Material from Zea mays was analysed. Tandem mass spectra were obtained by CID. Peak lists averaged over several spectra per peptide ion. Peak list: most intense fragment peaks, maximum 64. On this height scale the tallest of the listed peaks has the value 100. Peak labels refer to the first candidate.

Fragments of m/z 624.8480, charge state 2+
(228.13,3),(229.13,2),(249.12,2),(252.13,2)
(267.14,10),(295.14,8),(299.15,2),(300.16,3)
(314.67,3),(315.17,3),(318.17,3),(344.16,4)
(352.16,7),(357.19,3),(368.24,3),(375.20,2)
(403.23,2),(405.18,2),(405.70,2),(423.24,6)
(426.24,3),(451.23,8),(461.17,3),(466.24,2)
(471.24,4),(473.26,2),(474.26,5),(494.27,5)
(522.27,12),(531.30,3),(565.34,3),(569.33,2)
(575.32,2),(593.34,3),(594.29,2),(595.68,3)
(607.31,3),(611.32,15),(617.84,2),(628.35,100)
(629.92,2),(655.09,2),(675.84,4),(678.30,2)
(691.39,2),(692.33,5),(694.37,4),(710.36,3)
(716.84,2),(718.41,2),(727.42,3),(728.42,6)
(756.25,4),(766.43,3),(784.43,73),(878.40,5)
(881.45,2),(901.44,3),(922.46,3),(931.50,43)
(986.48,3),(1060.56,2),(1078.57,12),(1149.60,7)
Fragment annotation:
267.14 → internal-FF-CO
295.14 → internal-FF
300.16 → b3-H2O
314.67 → y5 2+
318.17 → b3
344.16 → y2-NH3
352.16 → internal-FFG
357.19 → internal-GLW
451.23 → internal-FFGV
474.26 → y3
494.27 → a5
522.27 → b5
531.30 → y4
575.32 → y10 2+
611.32 → y5-NH3
628.35 → y5
727.42 → y6
784.43 → y7
931.50 → y8
1078.57 → y9
1149.60 → y10
Plausible peptides:
1) VAFFGVPGLWR: very strong
Modified residues: none
Residues the ladder does not order: L9-R11